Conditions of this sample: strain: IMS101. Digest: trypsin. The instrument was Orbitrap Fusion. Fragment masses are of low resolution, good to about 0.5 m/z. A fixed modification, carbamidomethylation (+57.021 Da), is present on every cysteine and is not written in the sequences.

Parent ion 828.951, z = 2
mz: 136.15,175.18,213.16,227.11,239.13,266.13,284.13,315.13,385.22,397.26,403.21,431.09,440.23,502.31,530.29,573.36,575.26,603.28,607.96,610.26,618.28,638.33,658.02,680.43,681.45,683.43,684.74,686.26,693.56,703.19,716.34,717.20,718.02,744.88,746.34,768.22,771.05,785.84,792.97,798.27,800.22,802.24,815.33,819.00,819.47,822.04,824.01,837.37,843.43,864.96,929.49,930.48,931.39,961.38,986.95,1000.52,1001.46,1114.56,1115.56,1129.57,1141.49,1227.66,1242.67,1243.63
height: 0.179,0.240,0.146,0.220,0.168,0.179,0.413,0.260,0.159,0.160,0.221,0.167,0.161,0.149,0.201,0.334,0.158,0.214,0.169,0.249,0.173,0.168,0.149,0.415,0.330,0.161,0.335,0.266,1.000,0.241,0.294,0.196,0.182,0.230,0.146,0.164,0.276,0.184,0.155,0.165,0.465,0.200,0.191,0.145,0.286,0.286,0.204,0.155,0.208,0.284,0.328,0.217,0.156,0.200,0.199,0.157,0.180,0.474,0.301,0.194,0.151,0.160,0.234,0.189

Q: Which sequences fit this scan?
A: {"LSTIQNADQIAVLDR": 0.99}

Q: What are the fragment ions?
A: {"175.18": "y1", "284.13": "b3-H2O", "385.22": "y3-H2O", "397.26": "b4-H2O", "403.21": "y3", "502.31": "y4", "573.36": "y5", "686.26": "y6", "843.43": "b8", "929.49": "y8", "930.48": "y8 13C", "1000.52": "y9", "1114.56": "y10", "1115.56": "y10 13C", "1242.67": "y11", "1243.63": "y11 13C"}

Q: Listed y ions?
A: y1, y3, y4, y5, y6, y8, y9, y10 and y11.

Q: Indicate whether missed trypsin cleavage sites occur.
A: None were missed.

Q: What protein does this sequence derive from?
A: ABC transporter related (Tery_3782, Q10Y45), residues 554 to 568.

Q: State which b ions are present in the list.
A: b8.